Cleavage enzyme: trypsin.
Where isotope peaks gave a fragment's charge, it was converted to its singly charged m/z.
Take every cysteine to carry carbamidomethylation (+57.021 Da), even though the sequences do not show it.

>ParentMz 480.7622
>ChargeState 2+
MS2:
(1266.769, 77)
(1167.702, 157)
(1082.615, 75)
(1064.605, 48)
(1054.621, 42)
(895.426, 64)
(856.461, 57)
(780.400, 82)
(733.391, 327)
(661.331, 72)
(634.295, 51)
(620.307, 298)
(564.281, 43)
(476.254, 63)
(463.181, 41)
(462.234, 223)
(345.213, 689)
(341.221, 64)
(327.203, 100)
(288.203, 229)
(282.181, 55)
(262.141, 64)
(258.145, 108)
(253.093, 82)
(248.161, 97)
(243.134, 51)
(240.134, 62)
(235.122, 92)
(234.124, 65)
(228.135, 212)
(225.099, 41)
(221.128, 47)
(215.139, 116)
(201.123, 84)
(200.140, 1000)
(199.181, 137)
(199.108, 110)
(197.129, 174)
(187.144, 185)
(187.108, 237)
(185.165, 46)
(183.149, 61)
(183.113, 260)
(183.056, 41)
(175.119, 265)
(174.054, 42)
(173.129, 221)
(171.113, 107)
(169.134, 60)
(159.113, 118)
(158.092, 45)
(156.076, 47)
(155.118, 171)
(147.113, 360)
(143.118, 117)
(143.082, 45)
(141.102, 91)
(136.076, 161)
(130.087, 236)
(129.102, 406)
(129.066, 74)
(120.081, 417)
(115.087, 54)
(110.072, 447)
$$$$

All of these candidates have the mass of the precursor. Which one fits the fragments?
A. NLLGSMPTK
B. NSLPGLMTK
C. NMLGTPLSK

Candidate A: NLLGSMPTK.

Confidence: secure, 99%
Fragment annotation: 147.113 = y1, 248.161 = y2, 345.213 = y3, 476.254 = y4, 620.307 = y6, 733.391 = y7, 228.135 = b2, 341.221 = b3, 129.102 = y1-H2O, 130.087 = y1-NH3, 327.203 = y3-H2O, 200.140 = a2, 240.134 = int. LGS-H2O, 258.145 = int. LGS